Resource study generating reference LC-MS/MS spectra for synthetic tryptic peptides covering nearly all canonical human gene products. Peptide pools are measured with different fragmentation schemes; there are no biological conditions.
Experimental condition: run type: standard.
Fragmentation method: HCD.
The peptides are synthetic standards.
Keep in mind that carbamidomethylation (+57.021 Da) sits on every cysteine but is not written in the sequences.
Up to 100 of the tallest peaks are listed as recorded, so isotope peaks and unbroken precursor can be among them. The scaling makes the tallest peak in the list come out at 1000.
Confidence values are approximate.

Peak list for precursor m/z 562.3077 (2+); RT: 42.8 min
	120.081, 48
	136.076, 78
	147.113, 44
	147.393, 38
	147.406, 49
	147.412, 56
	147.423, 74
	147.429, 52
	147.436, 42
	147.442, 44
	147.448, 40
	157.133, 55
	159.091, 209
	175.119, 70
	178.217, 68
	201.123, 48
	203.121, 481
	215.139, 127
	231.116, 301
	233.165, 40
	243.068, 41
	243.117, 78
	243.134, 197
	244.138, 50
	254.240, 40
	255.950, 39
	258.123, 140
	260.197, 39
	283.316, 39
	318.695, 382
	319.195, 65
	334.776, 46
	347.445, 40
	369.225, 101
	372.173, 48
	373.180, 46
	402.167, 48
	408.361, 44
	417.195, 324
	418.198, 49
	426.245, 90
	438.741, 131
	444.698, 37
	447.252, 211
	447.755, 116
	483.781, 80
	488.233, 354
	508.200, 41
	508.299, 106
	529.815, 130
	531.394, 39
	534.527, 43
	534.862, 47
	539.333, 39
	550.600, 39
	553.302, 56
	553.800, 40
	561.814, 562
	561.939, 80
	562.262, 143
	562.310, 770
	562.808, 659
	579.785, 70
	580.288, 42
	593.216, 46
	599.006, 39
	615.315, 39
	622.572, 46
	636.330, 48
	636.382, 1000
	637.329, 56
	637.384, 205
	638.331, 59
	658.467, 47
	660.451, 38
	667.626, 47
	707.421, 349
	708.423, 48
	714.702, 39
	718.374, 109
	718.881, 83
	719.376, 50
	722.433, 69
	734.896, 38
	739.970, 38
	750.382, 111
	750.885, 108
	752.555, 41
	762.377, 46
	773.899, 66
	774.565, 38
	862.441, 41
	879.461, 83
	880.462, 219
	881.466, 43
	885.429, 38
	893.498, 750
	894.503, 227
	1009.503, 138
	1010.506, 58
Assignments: 175.12 [y1 +R], 369.23 [y3 +PP], 426.25 [y4 +G], 539.33 [y5 +L], 636.38 [y6 +P], 318.70 [y6^2+], 707.42 [y7 +A], 893.50 [y8 +W], 447.25 [y8^2+], 231.12 [b2 +MV], 417.20 [b3 +W], 488.23 [b4 +A], 438.74 [y8-17^2+], 203.12 [a2], 553.30 [parent-18^2+], 562.31 [parent^2+], 258.12 [int. WA], 159.09 [immonium W], 319.20 [y6^2+ M+1], 418.20 [b3 M+1], 447.76 [y8^2+ M+1], 553.80 [parent-18^2+ M+1], 562.81 [parent^2+ M+1], 637.38 [y6 M+1], 708.42 [y7 M+1], 894.50 [y8 M+1]
Top hit: MVWAPLGPPR
ID confidence: very strong, 99%
Modifications: none | Chemical formula: C53H82N14O11S | Neutral mass: 1122.601 Da